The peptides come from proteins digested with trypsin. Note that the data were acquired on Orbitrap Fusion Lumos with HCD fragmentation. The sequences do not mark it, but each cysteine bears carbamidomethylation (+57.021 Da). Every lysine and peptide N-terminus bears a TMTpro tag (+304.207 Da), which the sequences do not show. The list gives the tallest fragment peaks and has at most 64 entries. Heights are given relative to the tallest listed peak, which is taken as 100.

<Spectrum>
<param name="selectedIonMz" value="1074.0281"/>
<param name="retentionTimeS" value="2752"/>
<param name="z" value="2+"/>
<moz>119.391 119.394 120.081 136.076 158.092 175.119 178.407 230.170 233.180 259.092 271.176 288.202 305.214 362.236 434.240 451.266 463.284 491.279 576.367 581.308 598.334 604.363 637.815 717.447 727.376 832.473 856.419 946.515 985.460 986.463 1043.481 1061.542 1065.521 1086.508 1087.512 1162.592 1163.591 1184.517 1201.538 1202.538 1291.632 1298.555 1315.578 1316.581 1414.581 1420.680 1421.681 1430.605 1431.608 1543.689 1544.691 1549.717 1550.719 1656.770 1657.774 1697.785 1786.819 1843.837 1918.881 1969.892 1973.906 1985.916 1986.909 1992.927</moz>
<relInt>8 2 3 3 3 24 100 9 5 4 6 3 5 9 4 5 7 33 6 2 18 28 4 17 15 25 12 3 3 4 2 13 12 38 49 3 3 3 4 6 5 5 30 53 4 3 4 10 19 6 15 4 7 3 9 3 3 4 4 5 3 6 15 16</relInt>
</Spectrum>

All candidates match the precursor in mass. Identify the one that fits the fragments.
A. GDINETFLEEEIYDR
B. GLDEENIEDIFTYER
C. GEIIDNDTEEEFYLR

Selected: C, GEIIDNDTEEEFYLR.

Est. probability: 99%
Labelled peaks: 120.08 immonium F; 136.08 immonium Y; 158.09 y1-NH3+; 175.12 y1+; 259.09 EE internal; 271.18 y2-NH3+; 288.20 y2+; 305.21 tag ion; 362.24 b1+; 434.24 y3-NH3+; 451.27 y3+; 463.28 a2+; 491.28 b2+; 576.37 a3+; 581.31 y4-NH3+; 598.33 y4+; 604.36 b3+; 717.45 b4+; 727.38 y5+; 832.47 b5+; 856.42 y6+; 946.52 b6+; 985.46 y7+; 986.46 y7+ isotope; 1061.54 b7+; 1065.52 precursor-NH3++; 1086.51 y8+; 1087.51 y8+ isotope; 1162.59 b8+; 1163.59 b8+ isotope; 1184.52 y9-NH3+; 1201.54 y9+; 1291.63 b9+; 1298.56 y10-NH3+; 1315.58 y10+; 1420.68 b10+; 1421.68 b10+ isotope; 1430.61 y11+; 1543.69 y12+; 1549.72 b11+; 1550.72 b11+ isotope; 1656.77 y13+